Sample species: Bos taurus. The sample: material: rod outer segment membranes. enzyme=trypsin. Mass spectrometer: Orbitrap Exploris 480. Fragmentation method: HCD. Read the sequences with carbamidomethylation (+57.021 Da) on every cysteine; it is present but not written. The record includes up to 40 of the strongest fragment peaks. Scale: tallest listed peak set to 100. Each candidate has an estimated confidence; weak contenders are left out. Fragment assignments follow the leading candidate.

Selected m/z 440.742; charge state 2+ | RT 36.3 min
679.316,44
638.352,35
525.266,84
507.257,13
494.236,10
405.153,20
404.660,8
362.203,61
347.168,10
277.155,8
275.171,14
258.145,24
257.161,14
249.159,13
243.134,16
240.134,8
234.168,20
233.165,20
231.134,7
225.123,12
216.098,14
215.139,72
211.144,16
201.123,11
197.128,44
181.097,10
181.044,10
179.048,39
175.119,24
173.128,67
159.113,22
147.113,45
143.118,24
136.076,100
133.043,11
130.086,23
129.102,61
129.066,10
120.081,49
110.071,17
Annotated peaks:
147.113 y1
275.171 y2
362.203 y3
525.266 y4
638.352 y5
243.134 b2
129.102 y1-H2O
130.086 y1-NH3
257.161 y2-H2O
258.145 y2-NH3
507.257 y4-H2O
225.123 b2-H2O
215.139 a2
216.098 internal SQ
249.159 internal IY-CO
277.155 internal IY
136.076 Y immonium
Match: ELIYSQK, 99%
Modified residues: none | Formula: C40H65N9O13 | Monoisotopic mass: 879.4702 Da | Cleavages seen: 5 of 6 | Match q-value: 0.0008 | From protein: Signal regulatory protein alpha (SIRPA, A0A3Q1M4J0) | Precursor neutral mass: 879.469 Da | Stretches of unproven order: E1-L2